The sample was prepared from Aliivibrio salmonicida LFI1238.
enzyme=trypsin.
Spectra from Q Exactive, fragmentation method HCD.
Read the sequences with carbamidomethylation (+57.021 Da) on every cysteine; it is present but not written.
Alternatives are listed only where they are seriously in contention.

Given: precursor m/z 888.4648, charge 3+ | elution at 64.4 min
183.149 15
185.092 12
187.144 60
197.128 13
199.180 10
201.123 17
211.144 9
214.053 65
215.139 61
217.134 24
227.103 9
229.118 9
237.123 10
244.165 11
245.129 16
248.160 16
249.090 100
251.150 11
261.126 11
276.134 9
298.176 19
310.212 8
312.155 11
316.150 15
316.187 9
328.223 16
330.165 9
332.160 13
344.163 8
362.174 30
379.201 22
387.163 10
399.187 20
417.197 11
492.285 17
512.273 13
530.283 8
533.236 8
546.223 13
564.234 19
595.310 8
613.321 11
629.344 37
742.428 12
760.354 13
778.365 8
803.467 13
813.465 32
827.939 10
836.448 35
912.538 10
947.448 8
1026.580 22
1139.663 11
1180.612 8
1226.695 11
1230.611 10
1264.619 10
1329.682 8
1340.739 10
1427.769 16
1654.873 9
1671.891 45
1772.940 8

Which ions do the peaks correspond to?
248.160 is y(2), 379.201 is y(3), 492.285 is y(4), 629.344 is y(5), 742.428 is y(6), 813.465 is y(7), 912.538 is y(8), 1026.580 is y(9), 1139.663 is y(10), 1226.695 is y(11), 1340.739 is y(12), 1427.769 is y(13), 1671.891 is y(15), 836.448 is y(15)^2, 1772.940 is y(16), 249.090 is b(2), 362.174 is b(3), 564.234 is b(5), 778.365 is b(7), 1654.873 is y(15)-NH3, 827.939 is y(15)-NH3^2, 185.092 is b(2)-CH4SO, 298.176 is b(3)-CH4SO, 344.163 is b(3)-H2O, 546.223 is b(5)-H2O, 613.321 is b(6)-CH4SO, 760.354 is b(7)-H2O, 187.144 is int(IT-CO), 197.128 is int(IT-H2O), 201.123 is int(LS), 215.139 is int(IT), 217.134 is int(PF-CO), 229.118 is int(DI), 245.129 is int(PF), 251.150 is int(IH), 261.126 is int(M(+15.99)L), 310.212 is int(ITL-H2O), 312.155 is int(DIT-H2O), 316.150 is int(LSD), 316.187 is int(TLT), 328.223 is int(ITL), 330.165 is int(DIT), 332.160 is int(PFS), 417.197 is int(SDIT), 533.236 is int(PFSNS)

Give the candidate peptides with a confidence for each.
TM(+15.99)LSDITLTPFSNSLNVAIHLMTK
How sure: confident

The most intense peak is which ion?
Peak at m/z 249.090, assigned b(2): the first 2 residues (TM), charge 1+.

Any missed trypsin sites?
No missed cleavages.

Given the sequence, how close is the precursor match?
Expected m/z 888.4643; deviation +0.6 ppm.